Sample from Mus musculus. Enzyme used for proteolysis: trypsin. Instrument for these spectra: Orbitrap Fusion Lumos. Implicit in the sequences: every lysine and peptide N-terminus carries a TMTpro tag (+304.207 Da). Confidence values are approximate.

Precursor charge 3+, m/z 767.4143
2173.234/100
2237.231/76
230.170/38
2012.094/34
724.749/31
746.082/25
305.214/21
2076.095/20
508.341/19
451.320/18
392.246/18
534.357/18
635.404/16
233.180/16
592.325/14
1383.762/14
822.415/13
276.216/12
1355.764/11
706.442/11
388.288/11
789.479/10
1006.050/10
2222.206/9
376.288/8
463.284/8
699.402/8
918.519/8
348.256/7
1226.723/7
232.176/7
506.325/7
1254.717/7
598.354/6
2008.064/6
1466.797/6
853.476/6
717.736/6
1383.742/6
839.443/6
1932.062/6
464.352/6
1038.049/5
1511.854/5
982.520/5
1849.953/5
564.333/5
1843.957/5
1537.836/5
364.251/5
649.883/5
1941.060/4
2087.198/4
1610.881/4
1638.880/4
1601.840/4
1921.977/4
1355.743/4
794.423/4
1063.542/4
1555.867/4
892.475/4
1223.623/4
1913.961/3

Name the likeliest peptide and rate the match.
SAETEKEM[Oxidation]ATM[Oxidation]K
Match probability: 99%

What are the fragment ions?
305.214 tag ion, 364.251 a1, 392.246 b1, 451.320 y1, 463.284 b2, 534.357 y2-CH4SO, 564.333 a3, 592.325 b3, 598.354 y2, 635.404 y3-CH4SO, 699.402 y3, 706.442 y4-CH4SO, 746.082 prec-CH4SO³⁺, 794.423 a5, 822.415 b5, 853.476 y5-CH4SO, 982.520 y6-CH4SO, 1226.723 a6, 1254.717 b6, 1355.764 a7, 1383.762 b7, 1466.797 b8-CH4SO, 1537.836 b9-CH4SO, 1601.840 b9, 1638.880 b10-CH4SO